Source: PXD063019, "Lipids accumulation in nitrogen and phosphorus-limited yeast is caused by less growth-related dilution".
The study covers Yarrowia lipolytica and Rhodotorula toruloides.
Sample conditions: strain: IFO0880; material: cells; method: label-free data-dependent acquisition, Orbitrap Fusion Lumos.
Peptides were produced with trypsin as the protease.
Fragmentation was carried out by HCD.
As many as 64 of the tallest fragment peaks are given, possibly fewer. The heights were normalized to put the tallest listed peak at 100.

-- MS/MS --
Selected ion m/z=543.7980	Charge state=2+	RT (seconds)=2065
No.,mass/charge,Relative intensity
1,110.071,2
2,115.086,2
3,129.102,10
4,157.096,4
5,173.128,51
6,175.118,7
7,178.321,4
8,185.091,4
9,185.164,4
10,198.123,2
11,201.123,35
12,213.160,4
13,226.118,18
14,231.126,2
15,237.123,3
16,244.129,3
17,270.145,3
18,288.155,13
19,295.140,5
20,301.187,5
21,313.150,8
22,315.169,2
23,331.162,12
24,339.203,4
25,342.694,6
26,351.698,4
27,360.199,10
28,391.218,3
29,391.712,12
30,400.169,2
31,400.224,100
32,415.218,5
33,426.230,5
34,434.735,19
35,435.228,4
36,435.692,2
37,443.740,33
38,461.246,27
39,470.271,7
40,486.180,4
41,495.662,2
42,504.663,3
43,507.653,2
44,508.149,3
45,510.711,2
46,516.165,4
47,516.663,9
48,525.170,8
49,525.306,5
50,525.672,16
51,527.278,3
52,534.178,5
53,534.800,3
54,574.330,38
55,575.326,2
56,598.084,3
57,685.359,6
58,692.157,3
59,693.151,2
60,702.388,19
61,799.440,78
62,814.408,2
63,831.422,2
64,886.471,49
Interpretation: SLSPQLTGQR
Confidence: confident, 99%
Runners-up: none found
Mods: none | Molecular formula: C45H79N15O16 | Monoisotopic mass: 1085.5829 Da | Mass error: -1.4 ppm | Bonds covered: 7 of 9 | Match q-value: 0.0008 | Precursor neutral mass: 1085.581 Da
Peaks accounted for:
157.10	int(SP-28)
173.13	a2
175.12	y1
185.09	int(SP)
198.12	int(PQ-28)
201.12	b2
226.12	int(PQ)
270.15	b3-18
288.16	b3
295.14	int(SPQ-18)
313.15	int(SPQ)
339.20	int(PQL)
342.69	y6-18^2+
351.70	y6^2+
360.20	y3
391.22	y7-18^2+
391.71	y7-17^2+
400.22	y7^2+
434.74	y8-18^2+
435.23	y8-17^2+
443.74	y8^2+
461.25	y4
574.33	y5
685.36	y6-17
702.39	y6
799.44	y7
886.47	y8